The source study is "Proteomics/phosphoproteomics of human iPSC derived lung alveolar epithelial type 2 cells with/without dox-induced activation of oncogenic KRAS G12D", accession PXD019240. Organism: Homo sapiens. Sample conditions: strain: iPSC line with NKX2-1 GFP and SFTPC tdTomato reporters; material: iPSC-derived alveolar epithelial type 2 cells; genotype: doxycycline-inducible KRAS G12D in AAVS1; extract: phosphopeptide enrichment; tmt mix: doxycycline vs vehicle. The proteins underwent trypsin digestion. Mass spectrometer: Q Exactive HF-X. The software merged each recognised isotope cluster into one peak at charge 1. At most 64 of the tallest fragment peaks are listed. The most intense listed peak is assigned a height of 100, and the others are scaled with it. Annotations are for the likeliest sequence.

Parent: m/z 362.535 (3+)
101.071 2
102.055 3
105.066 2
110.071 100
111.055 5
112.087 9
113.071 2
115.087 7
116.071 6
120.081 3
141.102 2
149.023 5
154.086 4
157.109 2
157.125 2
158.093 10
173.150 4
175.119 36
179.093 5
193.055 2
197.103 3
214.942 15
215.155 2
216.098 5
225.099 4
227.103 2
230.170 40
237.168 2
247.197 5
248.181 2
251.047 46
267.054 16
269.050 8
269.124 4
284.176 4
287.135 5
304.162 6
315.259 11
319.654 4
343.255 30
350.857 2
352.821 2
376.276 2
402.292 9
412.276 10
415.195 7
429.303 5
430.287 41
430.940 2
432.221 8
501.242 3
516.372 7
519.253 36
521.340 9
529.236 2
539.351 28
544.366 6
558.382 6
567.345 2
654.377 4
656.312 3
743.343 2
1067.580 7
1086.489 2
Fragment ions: 175.119 y1 | 304.162 y2 | 432.221 y3 | 519.253 y4 | 656.312 y5 | 743.343 y6 | 343.255 b1 | 430.287 b2 | 567.345 b3 | 284.176 b3^2 | 654.377 b4 | 157.109 y1-18 | 158.093 y1-17 | 287.135 y2-17 | 415.195 y3-17 | 501.242 y4-18 | 319.654 y5-18^2 | 412.276 b2-18 | 315.259 a1 | 402.292 a2 | 539.351 a3 | 197.103 int SH-28 | 216.098 int SQ | 225.099 int SH | 101.071 Imm-Q | 102.055 Imm-E | 110.071 Imm-H | 112.087 Imm-R-17 | 230.170 whole tag
ID: (+229.16)-LSHSQER [very high, 98%]
Molecular formula: C42[13C]4H77N14[15N]O15 | Backbone bonds with an ion: 6 of 6 | Organism: Homo sapiens | Observed mass: 1084.583 Da